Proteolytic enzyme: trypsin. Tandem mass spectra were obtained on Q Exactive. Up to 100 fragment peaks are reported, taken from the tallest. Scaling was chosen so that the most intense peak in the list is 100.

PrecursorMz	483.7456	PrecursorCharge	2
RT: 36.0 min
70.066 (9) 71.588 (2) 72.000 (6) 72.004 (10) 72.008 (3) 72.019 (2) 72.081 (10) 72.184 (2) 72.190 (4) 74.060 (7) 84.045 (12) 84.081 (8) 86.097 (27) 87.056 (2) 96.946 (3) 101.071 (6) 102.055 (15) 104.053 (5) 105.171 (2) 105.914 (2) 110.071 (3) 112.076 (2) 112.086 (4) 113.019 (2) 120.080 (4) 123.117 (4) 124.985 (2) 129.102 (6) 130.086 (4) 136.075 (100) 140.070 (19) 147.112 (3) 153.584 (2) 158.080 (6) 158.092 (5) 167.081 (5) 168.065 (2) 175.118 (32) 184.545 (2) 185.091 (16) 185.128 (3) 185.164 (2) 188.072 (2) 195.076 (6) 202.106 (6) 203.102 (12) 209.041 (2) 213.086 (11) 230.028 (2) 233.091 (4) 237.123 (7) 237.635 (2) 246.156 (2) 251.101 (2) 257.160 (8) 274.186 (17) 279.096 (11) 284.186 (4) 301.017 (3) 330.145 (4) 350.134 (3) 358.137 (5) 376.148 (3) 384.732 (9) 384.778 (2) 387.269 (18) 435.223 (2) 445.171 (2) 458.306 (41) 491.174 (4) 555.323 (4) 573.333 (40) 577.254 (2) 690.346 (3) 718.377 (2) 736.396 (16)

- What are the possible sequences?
  ETYDALVR - very high, 99%

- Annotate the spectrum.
  72.081 V immonium; 74.060 T immonium; 84.045 E-H2O immonium; 86.097 L/I immonium; 102.055 a1; 112.086 R-NH3 immonium; 136.075 Y immonium; 158.092 y1-NH3; 175.118 y1; 185.128 int(AL); 203.102 a2; 213.086 b2-H2O; 251.101 int(YD-CO); 257.160 y2-NH3; 274.186 y2; 279.096 int(YD); 350.134 int(YDA); 376.148 b3-H2O; 387.269 y3; 458.306 y4; 491.174 b4-H2O; 555.323 y5-H2O; 573.333 y5; 736.396 y6

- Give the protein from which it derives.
  C-methyltransferase (NITMOv2_3502, A0A0K2GGB2), residues 299 to 306.

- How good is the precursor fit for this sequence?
  The computed m/z is 483.7482; the error is therefore -5.3 ppm.

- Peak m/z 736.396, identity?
  The peak at m/z 736.396 is y6: the last 6 residues (YDALVR), charge 1+.

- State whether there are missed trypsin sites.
  No, none.